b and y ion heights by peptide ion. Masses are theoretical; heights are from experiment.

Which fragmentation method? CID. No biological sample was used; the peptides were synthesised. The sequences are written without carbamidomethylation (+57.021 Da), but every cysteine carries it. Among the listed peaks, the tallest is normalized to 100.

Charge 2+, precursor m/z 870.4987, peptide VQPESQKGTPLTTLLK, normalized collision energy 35
643.888=3% y12 2+
669.320=2% b6
684.362=2% b13 2+
740.904=1% b14 2+
756.935=100% y14 2+
785.513=7% y7
797.415=2% b7
820.965=1% y15 2+
854.437=1% b8
886.561=2% y8
943.582=14% y9
955.484=4% b9
1071.677=4% y10
1199.736=1% y11
1286.768=3% y12
1367.717=1% b13
1512.863=9% y14

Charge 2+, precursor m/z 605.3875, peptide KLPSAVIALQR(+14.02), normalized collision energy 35
189.135=2% y1
242.186=11% b2
317.193=2% y2
339.239=1% b3
355.234=6% b7 2+
357.237=2% y6 2+
392.756=4% y7 2+
430.277=5% y3
484.798=73% y9 2+
497.308=6% b5
501.314=14% y4
511.324=1% b10 2+
541.340=38% y10 2+
596.377=35% b6
614.398=17% y5
709.461=3% b7
713.467=13% y6
780.498=3% b8
784.504=7% y7
871.536=7% y8
893.582=2% b9
968.589=100% y9
1021.640=2% b10
1081.673=8% y10

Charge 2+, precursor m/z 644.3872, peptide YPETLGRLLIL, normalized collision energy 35
245.186=13% y2
261.123=5% b2
390.166=9% b3
465.756=10% b8 2+
471.354=1% y4
491.214=4% b4
514.329=2% y9 2+
522.298=63% b9 2+
562.856=28% y10 2+
578.840=100% b10 2+
604.298=9% b5
627.455=5% y5
684.477=29% y6
797.561=13% y7
817.420=7% b7
898.608=15% y8
930.504=12% b8
1027.651=12% y9
1043.588=49% b9
1124.704=2% y10
1156.672=5% b10

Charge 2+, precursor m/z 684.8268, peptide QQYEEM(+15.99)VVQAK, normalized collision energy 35
218.150=25% y2
346.208=100% y3
420.188=50% b3
445.277=100% y4
544.345=50% y5
556.768=88% y9 2+
691.381=38% y6
820.423=100% y7
949.466=62% y8
1023.445=12% b8
1112.529=62% y9

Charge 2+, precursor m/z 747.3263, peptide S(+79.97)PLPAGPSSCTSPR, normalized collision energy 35
272.172=3% y2
359.204=3% y3
378.142=27% b3
397.677=1% y7 2+
460.251=3% y4
474.714=3% y9 2+
475.195=1% b4
546.232=6% b5
558.759=100% y11 2+
603.254=3% b6
615.301=39% y12 2+
620.282=4% y5
700.307=2% b7
707.314=5% y6
787.339=1% b8
794.346=2% y7
874.371=1% b9
891.399=14% y8
948.420=20% y9
1019.457=3% y10
1116.510=64% y11
1135.449=1% b11
1222.481=1% b12
1319.534=1% b13

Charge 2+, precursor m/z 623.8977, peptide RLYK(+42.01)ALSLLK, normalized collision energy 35
260.197=15% y2
337.703=6% b5 2+
373.281=7% y3
394.245=5% b6 2+
433.256=3% b3
437.761=13% b7 2+
460.313=13% y4
494.303=7% b8 2+
550.845=2% b9 2+
573.397=5% y5
603.361=13% b4
644.434=5% y6
674.398=27% b5
787.482=26% b6
814.540=2% y7
874.515=36% b7
977.603=2% y8
987.599=100% b8
1090.687=5% y9
1100.683=93% b9

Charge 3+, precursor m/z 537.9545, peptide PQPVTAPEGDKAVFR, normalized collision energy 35
226.119=21% b2
396.722=2% y7 2+
492.293=1% y4
509.769=3% y9 2+
596.304=6% b12 2+
620.388=1% y5
645.346=2% y12 2+
693.872=100% y13 2+
1018.532=2% y9

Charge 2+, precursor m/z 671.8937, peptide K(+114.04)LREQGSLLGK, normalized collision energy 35
204.134=18% y2
317.218=24% y3
356.229=4% b2
385.219=2% b5 2+
413.730=4% b6 2+
416.232=3% y8 2+
430.302=11% y4
457.246=13% b7 2+
494.283=3% y9 2+
512.330=7% b3
513.788=38% b8 2+
517.334=7% y5
550.825=4% y10 2+
570.330=18% b9 2+
574.356=10% y6
598.841=15% b10 2+
641.373=19% b4
702.414=4% y7
769.432=16% b5
826.453=11% b6
831.457=6% y8
913.485=14% b7
987.558=5% y9
1026.569=64% b8
1100.642=2% y10
1139.653=100% b9
1196.675=30% b10

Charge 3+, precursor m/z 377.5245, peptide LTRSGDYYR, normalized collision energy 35
175.119=1% y1
215.139=4% b2
251.126=6% y3 2+
308.640=2% y4 2+
315.664=14% b6 2+
338.182=14% y2
371.240=34% b3
397.196=2% b7 2+
458.717=33% y7 2+
501.246=17% y3
509.241=100% y8 2+
515.294=24% b5
616.273=2% y4
630.321=4% b6

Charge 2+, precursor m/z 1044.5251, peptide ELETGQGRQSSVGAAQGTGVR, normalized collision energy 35
432.257=3% y4
489.278=6% y5
501.770=1% y11 2+
543.762=2% b10 2+
609.315=1% y13 2+
617.337=3% y6
636.813=1% b12 2+
658.304=2% b6
688.374=9% y7
715.326=4% b7
759.411=6% y8
800.390=4% b16 2+
808.417=8% y17 2+
816.432=28% y9
828.900=2% b17 2+
858.940=100% y18 2+
871.427=14% b8
915.501=11% y10
923.462=4% y19 2+
957.469=2% b20 2+
980.004=59% y20 2+
999.485=5% b9
1002.533=14% y11
1086.517=4% b10
1089.565=20% y12
1173.549=2% b11
1217.623=16% y13
1272.618=5% b12
1329.639=2% b13
1400.676=4% b14
1471.714=5% b15
1599.772=7% b16
1656.794=2% b17
1757.841=1% b18
1913.931=8% b20

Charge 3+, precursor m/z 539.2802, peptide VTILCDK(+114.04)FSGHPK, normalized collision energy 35
201.123=9% b2
244.166=2% y2
314.207=1% b3
336.677=1% y6 2+
427.292=2% b4
438.246=3% y4
457.746=4% y7 2+
472.747=15% b7 2+
515.259=4% y8 2+
525.278=6% y5
587.322=2% b5
595.275=14% y9 2+
651.817=26% y10 2+
672.346=5% y6
686.838=4% b11 2+
702.349=3% b6
708.359=100% y11 2+
735.364=1% b12 2+
758.882=25% y12 2+

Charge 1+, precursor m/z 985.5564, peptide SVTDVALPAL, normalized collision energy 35
300.192=2% y3
403.182=2% b4
413.276=7% y4
484.313=23% y5
502.251=2% b5
573.288=11% b6
686.372=100% b7
698.408=2% y7
783.425=8% b8
799.456=2% y8
854.462=45% b9